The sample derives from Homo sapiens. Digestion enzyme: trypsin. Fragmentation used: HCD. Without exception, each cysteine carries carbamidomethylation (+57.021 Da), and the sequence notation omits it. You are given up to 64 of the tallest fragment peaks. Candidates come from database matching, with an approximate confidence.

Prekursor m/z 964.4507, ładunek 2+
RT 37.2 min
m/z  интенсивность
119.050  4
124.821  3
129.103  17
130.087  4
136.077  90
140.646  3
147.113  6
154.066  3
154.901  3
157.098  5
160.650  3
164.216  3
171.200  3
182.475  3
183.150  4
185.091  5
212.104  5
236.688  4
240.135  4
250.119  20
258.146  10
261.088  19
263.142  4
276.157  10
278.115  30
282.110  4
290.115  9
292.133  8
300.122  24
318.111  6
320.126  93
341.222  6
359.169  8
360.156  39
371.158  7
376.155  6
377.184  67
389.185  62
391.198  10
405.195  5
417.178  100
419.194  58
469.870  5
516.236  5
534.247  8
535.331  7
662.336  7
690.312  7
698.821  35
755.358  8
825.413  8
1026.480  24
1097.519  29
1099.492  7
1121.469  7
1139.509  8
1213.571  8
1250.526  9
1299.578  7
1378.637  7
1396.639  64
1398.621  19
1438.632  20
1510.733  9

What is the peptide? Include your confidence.
(ac)-NYVLPSDAGGSYKEEEK
How sure: 99%

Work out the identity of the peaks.
- 129.103: y1-H2O
- 130.087: y1-NH3
- 136.077: Imm-Y
- 147.113: y1
- 157.098: int(PS-CO)
- 185.091: int(PS)
- 258.146: y2-H2O
- 263.142: int(YV)
- 276.157: y2
- 282.110: int(PSD-H2O)
- 292.133: a2
- 300.122: int(PSD)
- 320.126: b2
- 371.158: int(PSDA)
- 391.198: a3
- 405.195: y3
- 419.194: b3
- 516.236: y4-H2O
- 534.247: y4
- 662.336: y5
- 690.312: y13-NH3 2+
- 698.821: y13 2+
- 755.358: y14 2+
- 825.413: y6
- 1026.480: y9
- 1097.519: y10
- 1299.578: y12
- 1378.637: y13-H2O
- 1396.639: y13

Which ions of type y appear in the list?
y1, y2, y3, y4, y5, y6, y9, y10, y12, y13 and y14.